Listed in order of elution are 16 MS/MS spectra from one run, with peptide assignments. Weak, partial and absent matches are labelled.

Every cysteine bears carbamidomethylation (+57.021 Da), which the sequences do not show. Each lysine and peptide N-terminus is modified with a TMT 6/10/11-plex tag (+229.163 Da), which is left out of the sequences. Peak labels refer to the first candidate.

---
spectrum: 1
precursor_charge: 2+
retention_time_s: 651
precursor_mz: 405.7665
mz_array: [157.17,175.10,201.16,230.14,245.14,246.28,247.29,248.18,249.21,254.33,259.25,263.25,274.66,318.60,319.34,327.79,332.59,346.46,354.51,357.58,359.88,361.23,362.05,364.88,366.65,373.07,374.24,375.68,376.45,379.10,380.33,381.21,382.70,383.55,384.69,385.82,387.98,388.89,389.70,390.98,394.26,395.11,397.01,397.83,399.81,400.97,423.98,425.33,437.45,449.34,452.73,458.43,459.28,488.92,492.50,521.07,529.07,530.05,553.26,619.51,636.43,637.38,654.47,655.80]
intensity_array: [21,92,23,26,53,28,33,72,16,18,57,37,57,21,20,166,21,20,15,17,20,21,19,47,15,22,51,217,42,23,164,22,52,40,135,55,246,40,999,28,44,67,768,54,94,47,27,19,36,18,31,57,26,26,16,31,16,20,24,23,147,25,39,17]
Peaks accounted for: no ion series assigned
Best candidate: no peptide assigned

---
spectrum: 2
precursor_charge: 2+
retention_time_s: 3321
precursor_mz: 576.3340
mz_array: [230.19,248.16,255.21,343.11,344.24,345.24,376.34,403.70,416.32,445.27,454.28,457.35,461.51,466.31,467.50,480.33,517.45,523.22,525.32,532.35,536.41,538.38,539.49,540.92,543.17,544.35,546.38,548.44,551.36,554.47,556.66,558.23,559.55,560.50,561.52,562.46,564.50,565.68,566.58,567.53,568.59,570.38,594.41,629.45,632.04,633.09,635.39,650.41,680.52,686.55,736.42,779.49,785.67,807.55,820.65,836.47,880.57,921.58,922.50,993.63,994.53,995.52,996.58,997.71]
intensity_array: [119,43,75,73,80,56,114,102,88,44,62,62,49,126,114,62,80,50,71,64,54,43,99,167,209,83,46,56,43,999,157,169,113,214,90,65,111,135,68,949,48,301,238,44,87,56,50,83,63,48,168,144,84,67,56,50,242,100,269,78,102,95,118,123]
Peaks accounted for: no ion series assigned
Best candidate: not identified

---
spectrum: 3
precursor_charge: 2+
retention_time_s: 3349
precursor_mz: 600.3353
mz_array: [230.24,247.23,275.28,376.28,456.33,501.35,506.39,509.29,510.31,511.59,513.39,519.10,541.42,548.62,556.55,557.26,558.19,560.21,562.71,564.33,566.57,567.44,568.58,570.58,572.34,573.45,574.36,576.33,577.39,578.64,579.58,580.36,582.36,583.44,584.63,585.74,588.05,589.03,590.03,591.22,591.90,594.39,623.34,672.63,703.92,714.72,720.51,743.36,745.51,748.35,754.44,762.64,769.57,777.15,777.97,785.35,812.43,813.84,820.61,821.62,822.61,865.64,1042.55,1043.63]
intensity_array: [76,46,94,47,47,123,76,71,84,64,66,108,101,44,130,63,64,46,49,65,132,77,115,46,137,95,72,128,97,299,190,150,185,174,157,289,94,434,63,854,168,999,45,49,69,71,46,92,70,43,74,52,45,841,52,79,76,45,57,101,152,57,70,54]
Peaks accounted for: no ion series assigned
Best candidate: not identified

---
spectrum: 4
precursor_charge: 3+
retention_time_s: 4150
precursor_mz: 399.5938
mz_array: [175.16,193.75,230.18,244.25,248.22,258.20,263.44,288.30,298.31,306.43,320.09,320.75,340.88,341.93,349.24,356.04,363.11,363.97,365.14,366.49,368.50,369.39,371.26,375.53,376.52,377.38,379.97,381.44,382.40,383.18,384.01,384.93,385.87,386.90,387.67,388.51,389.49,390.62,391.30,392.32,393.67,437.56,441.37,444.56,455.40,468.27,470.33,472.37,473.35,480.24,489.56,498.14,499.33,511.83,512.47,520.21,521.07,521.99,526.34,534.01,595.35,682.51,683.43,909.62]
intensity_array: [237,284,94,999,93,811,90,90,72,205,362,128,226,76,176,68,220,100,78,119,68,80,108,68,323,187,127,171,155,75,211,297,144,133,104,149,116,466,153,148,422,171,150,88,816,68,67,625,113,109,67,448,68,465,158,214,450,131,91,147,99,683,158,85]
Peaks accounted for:
175.16  y1
193.75  b1(2+)
258.20  b2(2+)
288.30  y2
363.11  b4(2+)
393.67  precursor-H2O(3+)
455.40  b6(2+)
472.37  y4
473.35  y4 13C
511.83  b7(2+)
595.35  b3-NH3
682.51  y6
683.43  y6 13C
909.62  b6
Best candidate: REPIALIR
Estimated probability: 80%
Alternatives: other 20%

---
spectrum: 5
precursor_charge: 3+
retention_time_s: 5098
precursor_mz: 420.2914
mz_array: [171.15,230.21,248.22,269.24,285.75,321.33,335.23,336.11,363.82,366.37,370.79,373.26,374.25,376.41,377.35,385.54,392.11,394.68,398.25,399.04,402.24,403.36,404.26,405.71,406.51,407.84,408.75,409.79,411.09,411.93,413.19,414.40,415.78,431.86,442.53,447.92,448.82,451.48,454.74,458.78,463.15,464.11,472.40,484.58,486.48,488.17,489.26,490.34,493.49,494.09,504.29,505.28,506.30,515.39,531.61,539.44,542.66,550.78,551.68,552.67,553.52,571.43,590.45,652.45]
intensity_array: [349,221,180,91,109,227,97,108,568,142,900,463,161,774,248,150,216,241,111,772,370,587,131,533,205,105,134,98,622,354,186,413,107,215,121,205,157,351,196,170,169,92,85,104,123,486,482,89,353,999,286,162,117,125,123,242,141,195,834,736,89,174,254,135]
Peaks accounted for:
335.23  b4(2+)
376.41  y1
377.35  y1 13C
408.75  y5(2+)
414.40  precursor-H2O(3+)
442.53  b6(2+)
590.45  y3
Best candidate: RGILTLK
Estimated probability: 45%
Alternatives: other 55%

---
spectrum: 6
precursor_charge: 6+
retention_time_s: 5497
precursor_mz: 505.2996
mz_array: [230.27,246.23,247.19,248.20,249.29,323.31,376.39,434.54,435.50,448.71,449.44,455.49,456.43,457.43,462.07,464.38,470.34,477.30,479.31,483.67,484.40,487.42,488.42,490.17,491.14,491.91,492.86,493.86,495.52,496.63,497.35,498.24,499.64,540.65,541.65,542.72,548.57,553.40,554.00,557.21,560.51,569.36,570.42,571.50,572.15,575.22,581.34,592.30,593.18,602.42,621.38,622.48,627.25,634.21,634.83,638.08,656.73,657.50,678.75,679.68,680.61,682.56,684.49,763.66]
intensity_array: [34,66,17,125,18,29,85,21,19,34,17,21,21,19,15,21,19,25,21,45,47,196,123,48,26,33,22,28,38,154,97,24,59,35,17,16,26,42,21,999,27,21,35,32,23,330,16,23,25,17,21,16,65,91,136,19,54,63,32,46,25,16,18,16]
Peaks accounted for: no ion series assigned
Best candidate: no confident match

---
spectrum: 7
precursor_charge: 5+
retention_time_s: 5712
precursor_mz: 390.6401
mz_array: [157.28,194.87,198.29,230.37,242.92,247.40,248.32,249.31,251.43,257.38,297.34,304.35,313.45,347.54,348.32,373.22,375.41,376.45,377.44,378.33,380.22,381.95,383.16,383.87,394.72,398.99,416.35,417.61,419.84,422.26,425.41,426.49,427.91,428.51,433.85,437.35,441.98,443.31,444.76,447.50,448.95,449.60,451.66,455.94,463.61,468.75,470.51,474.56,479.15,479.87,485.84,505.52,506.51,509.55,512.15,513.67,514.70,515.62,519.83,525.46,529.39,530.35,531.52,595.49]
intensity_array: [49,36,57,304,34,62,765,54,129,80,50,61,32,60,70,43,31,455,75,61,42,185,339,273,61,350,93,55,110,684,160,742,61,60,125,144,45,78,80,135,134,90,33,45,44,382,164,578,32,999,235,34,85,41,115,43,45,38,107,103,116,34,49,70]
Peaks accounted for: no ion series assigned
Best candidate: unidentified

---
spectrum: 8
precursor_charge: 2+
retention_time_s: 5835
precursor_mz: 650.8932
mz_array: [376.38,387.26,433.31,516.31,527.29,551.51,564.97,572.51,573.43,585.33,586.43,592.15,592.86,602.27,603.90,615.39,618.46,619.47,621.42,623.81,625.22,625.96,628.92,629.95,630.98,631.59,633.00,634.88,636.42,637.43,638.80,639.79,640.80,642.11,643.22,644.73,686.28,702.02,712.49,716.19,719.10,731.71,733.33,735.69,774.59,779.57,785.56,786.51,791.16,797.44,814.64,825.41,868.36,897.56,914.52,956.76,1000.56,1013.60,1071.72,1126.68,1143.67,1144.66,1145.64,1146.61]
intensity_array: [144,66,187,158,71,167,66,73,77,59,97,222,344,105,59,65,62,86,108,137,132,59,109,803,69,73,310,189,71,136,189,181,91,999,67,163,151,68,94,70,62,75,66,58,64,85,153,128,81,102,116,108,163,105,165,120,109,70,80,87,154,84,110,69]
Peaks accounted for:
387.26  y3
516.31  y4
573.43  b4
615.39  y5
642.11  precursor-H2O(2+)
686.28  b5
785.56  b6
825.41  y7-NH3
897.56  b7-NH3
914.52  b7
1000.56  y9
1013.60  b8
1126.68  b9
Best candidate: ATGNIVEVLR
Estimated probability: 90%
Alternatives: nothing close
PTMs: only the fixed ones | Error: +0.4 ppm | Bonds covered: 7 of 9

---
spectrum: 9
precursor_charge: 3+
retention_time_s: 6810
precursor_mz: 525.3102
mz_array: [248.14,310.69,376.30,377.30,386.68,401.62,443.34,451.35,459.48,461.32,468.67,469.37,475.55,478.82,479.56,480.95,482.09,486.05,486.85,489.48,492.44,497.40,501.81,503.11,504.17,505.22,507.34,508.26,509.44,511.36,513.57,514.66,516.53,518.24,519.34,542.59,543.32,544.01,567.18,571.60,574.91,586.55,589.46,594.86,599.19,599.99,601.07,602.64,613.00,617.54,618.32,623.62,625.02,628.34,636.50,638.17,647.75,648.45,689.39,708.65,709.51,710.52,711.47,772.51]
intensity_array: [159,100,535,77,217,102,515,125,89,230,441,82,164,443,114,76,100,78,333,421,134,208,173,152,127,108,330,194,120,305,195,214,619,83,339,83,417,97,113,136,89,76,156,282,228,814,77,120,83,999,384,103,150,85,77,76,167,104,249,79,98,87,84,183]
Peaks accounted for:
376.30  y1
443.34  b7(2+)
486.85  b8(2+)
489.48  y2
543.32  b9(2+)
594.86  y9(2+)
599.99  b10(2+)
602.64  y3
689.39  y4
Best candidate: GVAGCPNSLIK
Estimated probability: 75%
Alternatives: other 25%

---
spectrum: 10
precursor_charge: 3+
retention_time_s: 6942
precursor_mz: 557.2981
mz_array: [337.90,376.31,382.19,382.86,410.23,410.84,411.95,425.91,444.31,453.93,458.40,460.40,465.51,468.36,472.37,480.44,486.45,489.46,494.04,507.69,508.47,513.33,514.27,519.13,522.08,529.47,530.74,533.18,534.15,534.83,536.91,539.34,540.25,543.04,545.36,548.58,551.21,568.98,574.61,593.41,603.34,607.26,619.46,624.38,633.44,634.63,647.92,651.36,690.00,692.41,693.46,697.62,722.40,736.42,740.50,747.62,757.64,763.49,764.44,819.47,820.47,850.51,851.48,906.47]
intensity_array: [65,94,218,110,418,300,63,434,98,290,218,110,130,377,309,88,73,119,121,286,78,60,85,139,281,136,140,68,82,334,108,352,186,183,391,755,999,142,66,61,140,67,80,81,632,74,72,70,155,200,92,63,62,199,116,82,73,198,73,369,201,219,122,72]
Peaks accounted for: no ion series assigned
Best candidate: none found

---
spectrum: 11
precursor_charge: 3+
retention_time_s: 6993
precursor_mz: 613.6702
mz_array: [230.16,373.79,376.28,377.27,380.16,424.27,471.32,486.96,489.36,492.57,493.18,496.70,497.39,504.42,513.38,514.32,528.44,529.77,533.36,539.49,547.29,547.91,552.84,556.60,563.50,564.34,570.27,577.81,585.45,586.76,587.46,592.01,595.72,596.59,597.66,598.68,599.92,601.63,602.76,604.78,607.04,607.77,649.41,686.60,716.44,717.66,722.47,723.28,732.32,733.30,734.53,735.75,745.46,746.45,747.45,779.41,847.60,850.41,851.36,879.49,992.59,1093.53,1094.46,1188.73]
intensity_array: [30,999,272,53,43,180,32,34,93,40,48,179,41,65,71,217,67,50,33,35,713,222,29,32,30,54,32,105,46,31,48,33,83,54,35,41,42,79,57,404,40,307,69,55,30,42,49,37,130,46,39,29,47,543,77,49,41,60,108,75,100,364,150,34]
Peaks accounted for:
373.79  y4(2+)
376.28  y1
377.27  y1 13C
424.27  y5(2+)
471.32  y2-H2O
489.36  y2
496.70  b6(2+)
547.29  b7(2+)
595.72  b8(2+)
607.77  precursor-H2O(3+)
649.41  y3
732.32  b10(2+) or b4-H2O
746.45  y4
747.45  y4 13C
847.60  y5
879.49  b5
992.59  b6
1093.53  b7
1094.46  b7 13C
Best candidate: LDYEEITPCLK
Estimated probability: 95%
Alternatives: nothing close
PTMs: only the fixed ones | Error: -0.7 ppm | Bonds covered: 6 of 10

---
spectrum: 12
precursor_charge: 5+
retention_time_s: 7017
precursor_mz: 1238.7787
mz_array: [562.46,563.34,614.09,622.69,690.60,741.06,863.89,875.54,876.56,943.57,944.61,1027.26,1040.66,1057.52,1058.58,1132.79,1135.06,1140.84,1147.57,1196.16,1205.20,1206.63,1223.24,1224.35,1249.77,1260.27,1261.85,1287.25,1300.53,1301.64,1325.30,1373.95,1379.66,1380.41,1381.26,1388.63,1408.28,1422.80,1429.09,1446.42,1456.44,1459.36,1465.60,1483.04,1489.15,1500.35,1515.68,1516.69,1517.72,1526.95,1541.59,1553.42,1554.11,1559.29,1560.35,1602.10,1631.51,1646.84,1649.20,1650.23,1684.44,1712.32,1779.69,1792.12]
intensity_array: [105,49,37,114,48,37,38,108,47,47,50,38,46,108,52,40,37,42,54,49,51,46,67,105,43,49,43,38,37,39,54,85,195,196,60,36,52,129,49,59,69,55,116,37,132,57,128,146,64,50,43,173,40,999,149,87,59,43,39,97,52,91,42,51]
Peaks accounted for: no ion series assigned
Best candidate: unknown

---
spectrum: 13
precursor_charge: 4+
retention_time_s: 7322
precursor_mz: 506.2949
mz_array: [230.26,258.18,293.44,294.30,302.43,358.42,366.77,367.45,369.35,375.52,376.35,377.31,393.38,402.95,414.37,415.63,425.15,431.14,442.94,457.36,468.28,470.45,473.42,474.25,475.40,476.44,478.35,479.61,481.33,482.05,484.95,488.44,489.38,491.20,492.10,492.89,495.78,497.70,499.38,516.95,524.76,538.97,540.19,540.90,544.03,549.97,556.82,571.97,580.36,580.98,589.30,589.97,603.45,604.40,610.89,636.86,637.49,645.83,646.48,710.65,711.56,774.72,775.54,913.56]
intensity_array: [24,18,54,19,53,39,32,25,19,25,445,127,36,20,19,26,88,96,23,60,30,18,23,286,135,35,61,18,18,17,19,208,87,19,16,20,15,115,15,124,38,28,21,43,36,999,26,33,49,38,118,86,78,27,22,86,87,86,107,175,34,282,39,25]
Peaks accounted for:
376.35  y1
377.31  y1 13C
425.15  b6(2+)
457.36  y2-H2O
538.97  b8(2+)
589.30  b9(2+)
603.45  y3
604.40  y3 13C
636.86  b10-H2O(2+)
637.49  y9(2+)
645.83  b10(2+)
710.65  b11(2+)
774.72  b12(2+)
Best candidate: HAPDVVLDTLEQVK
Estimated probability: 90%
Alternatives: nothing close
PTMs: only the fixed ones | Error: -2.9 ppm | Bonds covered: 8 of 13

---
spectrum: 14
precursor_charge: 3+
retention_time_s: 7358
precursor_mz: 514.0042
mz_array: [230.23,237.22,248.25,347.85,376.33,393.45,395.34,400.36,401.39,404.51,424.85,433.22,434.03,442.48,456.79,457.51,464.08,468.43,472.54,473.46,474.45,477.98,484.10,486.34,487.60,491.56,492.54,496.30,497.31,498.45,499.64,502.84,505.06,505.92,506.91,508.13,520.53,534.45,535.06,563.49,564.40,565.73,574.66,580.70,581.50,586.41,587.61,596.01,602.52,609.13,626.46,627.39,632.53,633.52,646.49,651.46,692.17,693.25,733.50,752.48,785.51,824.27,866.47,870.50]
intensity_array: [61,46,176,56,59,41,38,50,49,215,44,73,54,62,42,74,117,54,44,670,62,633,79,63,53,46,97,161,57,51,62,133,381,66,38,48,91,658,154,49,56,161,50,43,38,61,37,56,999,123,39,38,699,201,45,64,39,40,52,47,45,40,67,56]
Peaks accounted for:
376.33  y1
404.51  b5(2+)
468.43  b2
473.46  y2
474.45  y2 13C
477.98  b6(2+)
534.45  b7(2+)
586.41  y3
733.50  y4
Best candidate: THILLFLPK
Estimated probability: 35%
Alternatives: other 65%

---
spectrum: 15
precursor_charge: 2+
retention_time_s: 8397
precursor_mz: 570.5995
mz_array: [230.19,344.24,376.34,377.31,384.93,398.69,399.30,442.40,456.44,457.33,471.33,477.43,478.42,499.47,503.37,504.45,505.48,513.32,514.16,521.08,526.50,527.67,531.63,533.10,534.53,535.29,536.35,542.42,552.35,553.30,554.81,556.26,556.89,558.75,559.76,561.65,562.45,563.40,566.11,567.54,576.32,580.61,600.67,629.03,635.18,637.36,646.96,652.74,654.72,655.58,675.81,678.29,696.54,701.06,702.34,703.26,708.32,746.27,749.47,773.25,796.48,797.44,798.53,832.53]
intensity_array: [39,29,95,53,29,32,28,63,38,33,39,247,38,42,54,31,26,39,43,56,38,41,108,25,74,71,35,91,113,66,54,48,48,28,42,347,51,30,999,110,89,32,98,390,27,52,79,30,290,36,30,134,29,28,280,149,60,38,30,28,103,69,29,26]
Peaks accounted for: no ion series assigned
Best candidate: no confident match

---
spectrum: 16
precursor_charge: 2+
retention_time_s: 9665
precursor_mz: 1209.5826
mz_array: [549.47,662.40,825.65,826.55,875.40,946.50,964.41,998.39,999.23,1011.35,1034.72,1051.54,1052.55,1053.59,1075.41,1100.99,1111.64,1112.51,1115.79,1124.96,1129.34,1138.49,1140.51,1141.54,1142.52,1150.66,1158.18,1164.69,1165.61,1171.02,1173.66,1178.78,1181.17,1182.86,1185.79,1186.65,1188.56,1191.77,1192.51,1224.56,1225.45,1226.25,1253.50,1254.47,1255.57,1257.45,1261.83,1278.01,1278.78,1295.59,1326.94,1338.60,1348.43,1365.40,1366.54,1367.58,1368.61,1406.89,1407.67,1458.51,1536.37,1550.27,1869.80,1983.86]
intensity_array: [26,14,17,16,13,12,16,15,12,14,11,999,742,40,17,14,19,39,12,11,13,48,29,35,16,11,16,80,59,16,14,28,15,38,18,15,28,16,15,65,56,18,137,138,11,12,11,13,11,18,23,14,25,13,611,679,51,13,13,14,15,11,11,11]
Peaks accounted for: no ion series assigned
Best candidate: no reliable match

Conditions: Derived from Homo sapiens. Proteolytic enzyme: trypsin. Data were collected with CID fragmentation on Orbitrap Fusion Lumos. Fragments were measured at unit resolution, so match them within 0.5 m/z.